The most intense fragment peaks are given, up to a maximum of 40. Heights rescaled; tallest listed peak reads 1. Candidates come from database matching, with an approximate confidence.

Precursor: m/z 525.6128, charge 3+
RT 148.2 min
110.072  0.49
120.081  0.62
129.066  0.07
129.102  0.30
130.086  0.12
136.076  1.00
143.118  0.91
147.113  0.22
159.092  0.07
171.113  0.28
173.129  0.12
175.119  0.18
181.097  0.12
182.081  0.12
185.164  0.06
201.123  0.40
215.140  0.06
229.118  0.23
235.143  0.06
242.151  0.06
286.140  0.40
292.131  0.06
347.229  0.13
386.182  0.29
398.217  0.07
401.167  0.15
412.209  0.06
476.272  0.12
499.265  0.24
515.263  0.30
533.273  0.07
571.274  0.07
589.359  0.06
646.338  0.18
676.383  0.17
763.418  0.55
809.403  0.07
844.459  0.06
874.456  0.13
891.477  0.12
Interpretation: GIDLGDIQSSIESIK
Reliability: near certain
PTMs: none
Chemical formula: C67H115N17O26
Bond coverage: 10 of 14
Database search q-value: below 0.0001
Protein match: Oxysterol-binding protein-related protein 8 (Osbpl8, B9EJ86)
Neutral mass: 1573.817 Da
Residues the ladder does not order: G1-I2, L4-D6, S13-I14
Peak labels: {"147.113": "y(1) +K", "347.229": "y(3) +SI", "476.272": "y(4) +E", "589.359": "y(5) +I", "676.383": "y(6) +S", "763.418": "y(7) +S", "891.477": "y(8) +Q", "171.113": "b(2) +GI", "286.140": "b(3) +D", "571.274": "b(6) +LGD", "129.102": "y(1)-H2O", "130.086": "y(1)-NH3", "874.456": "y(8)-NH3", "143.118": "a(2)", "401.167": "internal DLGD"}

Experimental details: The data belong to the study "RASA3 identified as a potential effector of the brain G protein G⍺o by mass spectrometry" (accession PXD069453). The sample was obtained from Mus musculus. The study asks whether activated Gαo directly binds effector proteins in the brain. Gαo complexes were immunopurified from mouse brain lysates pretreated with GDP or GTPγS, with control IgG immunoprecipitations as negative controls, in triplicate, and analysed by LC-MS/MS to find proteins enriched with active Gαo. Protease: trypsin. Mass spectrometer used: Q Exactive Plus.